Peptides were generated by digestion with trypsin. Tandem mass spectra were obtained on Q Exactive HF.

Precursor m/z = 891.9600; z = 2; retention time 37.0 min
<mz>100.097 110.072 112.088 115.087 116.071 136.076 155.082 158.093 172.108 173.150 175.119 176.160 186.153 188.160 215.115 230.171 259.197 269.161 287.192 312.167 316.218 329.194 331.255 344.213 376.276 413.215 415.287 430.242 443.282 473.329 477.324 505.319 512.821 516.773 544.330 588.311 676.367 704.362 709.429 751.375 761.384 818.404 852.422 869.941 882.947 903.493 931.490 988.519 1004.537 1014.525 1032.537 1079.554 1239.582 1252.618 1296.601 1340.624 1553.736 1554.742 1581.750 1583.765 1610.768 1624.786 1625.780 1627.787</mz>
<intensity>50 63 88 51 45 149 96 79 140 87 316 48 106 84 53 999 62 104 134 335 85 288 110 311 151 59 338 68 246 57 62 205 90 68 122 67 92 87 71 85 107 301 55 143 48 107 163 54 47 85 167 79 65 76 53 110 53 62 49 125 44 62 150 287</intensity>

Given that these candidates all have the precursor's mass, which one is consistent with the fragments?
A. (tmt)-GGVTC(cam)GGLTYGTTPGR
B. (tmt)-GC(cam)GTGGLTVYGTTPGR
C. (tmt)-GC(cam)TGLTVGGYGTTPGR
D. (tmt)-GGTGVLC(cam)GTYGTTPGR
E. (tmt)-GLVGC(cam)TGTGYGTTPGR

The answer is (tmt)-GGVTC(cam)GGLTYGTTPGR, option A.

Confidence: near certain, 99%
Peak identities: 175.119 y1 | 329.194 y3 | 430.242 y4 | 588.311 y6 | 751.375 y7 | 852.422 y8 | 1079.554 y11 | 1239.582 y12 | 1340.624 y13 | 287.192 b1 | 344.213 b2 | 443.282 b3 | 544.330 b4 | 704.362 b5 | 761.384 b6 | 818.404 b7 | 931.490 b8 | 1032.537 b9 | 1252.618 b11 | 158.093 y1-NH3 | 215.115 y2-NH3 | 312.167 y3-NH3 | 413.215 y4-NH3 | 1014.525 b9-H2O | 259.197 a1 | 316.218 a2 | 415.287 a3 | 676.367 a5 | 903.493 a8 | 1004.537 a9 | 882.947 precursor-H2O^2+ | 155.082 int(PG) | 112.088 imm. R-NH3 | 136.076 imm. Y | 230.171 cleaved tag